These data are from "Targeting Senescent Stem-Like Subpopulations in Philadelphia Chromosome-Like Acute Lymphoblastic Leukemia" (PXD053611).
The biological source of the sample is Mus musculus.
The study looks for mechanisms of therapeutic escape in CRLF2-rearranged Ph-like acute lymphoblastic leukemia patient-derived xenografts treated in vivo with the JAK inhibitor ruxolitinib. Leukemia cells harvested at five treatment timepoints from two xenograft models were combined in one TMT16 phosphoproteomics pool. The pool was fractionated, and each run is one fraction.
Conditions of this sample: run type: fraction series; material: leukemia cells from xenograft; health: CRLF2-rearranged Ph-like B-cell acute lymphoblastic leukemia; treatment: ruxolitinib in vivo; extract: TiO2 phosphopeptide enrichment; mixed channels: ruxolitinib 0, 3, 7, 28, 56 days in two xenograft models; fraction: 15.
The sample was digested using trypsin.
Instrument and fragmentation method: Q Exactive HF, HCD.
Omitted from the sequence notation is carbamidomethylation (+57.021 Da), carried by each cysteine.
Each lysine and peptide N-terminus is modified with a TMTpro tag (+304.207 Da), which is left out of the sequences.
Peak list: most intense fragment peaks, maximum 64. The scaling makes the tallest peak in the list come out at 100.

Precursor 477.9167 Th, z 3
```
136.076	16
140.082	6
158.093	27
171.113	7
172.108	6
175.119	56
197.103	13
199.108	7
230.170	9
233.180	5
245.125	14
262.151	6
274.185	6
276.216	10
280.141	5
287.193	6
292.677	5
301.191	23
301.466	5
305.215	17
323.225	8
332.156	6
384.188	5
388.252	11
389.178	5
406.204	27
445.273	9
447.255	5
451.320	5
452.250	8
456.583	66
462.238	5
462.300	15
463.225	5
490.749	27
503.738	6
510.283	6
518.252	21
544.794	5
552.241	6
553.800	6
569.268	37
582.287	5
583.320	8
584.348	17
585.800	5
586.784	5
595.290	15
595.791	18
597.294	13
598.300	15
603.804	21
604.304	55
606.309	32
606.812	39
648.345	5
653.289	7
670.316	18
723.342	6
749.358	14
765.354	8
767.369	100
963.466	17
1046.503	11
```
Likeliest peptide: M(ox)GRPTYGSSR
Match confidence: 0.99
Modifications: oxidation on M1 | Calculated monoisotopic mass: 1430.7261 Da | Error: +1.5 ppm | Share of listed intensity explained: 53% | Cleavages seen: 8 of 9 | Protein match: Transformer-2 protein homolog beta (Tra2b, P62996) | Position in protein: 208-217 | Precursor neutral mass: 1430.728 Da | Specificity: one end was not made by the enzyme
Assigned peaks: {"175.12": "y1 +R", "262.15": "y2 +S", "406.20": "y4 +GS", "569.27": "y5 +Y", "670.32": "y6 +T", "767.37": "y7 +P", "384.19": "y7++", "462.24": "y8++ +R", "490.75": "y9++ +G", "452.25": "b1 +M(ox)", "585.80": "b8++", "158.09": "y1-NH3", "245.13": "y2-NH3", "332.16": "y3-NH3", "389.18": "y4-NH3", "552.24": "y5-NH3", "653.29": "y6-NH3", "749.36": "y7-H2O", "963.47": "y9-NH3", "445.27": "b2-CH4SO", "648.35": "b3-NH3", "456.58": "precursor-CH4SO+++", "171.11": "int PT-CO", "199.11": "int PT", "136.08": "imm(Y)", "305.22": "whole tag"}